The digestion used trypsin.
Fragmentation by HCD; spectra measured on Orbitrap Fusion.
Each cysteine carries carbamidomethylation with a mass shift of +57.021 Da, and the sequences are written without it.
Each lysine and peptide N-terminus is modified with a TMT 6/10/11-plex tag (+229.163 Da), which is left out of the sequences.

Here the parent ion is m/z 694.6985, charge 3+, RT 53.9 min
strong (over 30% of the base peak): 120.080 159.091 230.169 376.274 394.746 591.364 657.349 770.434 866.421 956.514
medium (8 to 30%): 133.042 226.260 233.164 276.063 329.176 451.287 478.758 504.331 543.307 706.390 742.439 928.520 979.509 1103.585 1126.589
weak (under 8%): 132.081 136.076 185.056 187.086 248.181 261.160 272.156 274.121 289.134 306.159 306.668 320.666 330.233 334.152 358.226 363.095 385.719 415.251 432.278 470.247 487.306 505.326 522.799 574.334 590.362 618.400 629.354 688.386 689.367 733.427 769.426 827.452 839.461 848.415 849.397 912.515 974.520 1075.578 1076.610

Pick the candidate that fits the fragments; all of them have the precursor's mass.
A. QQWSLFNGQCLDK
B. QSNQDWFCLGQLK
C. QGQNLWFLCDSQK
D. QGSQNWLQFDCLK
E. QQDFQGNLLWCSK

Chosen: C (QGQNLWFLCDSQK). b and y ions matched in the spectrum: 2 for A, 2 for B, 13 for C, 3 for D and 2 for E.

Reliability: 0.99
Peak annotations: 376.274 -> y1; 504.331 -> y2; 591.364 -> y3; 706.390 -> y4; 866.421 -> y5; 979.509 -> y6; 358.226 -> b1; 415.251 -> b2; 543.307 -> b3; 657.349 -> b4; 770.434 -> b5; 956.514 -> b6; 1103.585 -> b7; 487.306 -> y2-NH3; 574.334 -> y3-NH3; 688.386 -> y4-H2O; 689.367 -> y4-NH3; 848.415 -> y5-H2O; 849.397 -> y5-NH3; 330.233 -> a1; 629.354 -> a4; 742.439 -> a5; 928.520 -> a6; 1075.578 -> a7; 233.164 -> internal FL-CO; 261.160 -> internal FL; 274.121 -> internal LC; 276.063 -> internal CD; 306.159 -> internal WF-CO; 334.152 -> internal WF; 363.095 -> internal CDS; 120.080 -> imm(F); 133.042 -> imm(C(cam)); 159.091 -> imm(W); 230.169 -> whole tag